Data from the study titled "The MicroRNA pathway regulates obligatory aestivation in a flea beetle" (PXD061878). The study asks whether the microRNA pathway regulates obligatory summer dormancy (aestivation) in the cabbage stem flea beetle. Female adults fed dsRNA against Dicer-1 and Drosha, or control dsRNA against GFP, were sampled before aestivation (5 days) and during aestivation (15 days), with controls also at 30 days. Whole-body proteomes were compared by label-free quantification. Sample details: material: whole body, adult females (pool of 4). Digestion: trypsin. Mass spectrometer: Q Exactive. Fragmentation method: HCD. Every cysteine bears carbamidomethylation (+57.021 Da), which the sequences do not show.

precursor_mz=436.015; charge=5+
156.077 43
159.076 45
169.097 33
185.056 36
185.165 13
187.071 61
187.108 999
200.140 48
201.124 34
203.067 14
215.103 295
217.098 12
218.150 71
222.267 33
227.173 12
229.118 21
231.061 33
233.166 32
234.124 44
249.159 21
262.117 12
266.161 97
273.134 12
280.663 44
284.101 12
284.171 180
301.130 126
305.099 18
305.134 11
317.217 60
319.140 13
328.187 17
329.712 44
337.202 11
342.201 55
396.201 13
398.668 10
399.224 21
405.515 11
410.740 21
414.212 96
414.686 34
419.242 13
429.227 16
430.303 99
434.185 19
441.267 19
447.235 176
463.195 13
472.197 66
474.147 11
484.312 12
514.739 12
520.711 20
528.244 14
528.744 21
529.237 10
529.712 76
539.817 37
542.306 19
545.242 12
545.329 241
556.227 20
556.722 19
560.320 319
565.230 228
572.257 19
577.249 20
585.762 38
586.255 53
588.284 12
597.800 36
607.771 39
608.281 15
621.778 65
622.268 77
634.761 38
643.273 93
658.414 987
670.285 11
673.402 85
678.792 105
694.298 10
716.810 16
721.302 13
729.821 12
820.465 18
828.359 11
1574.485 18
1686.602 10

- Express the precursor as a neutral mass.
  Multiplying (m/z − 1.00728) by 5 gives a neutral mass of 2175.039 Da.

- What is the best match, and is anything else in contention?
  {"ADDGDKHQFDINFLLYHK": "99%"}

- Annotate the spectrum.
  y2 at 284.171, y3 at 447.235, y4 at 560.320, y4++ at 280.663, y5 at 673.402, y5++ at 337.202, y6 at 820.465, y6++ at 410.740, b2 at 187.071, b5 at 474.147, b8++ at 434.185, b10++ at 565.230, b11++ at 621.778, b12++ at 678.792, y2-H2O at 266.161, y3-H2O at 429.227, y4-H2O at 542.306, b10-H2O++ at 556.227, b10-NH3++ at 556.722, b12-NH3++ at 670.285, a2 at 159.076, internal-LYH at 414.212
Probably co-isolated: DVLDIVAK, 2+, precursor 436.76. Ions: b2 at 215.103, y2 at 218.150, y3 at 317.217, b3 at 328.187, y4 at 430.303, y5 at 545.329, y6 at 658.414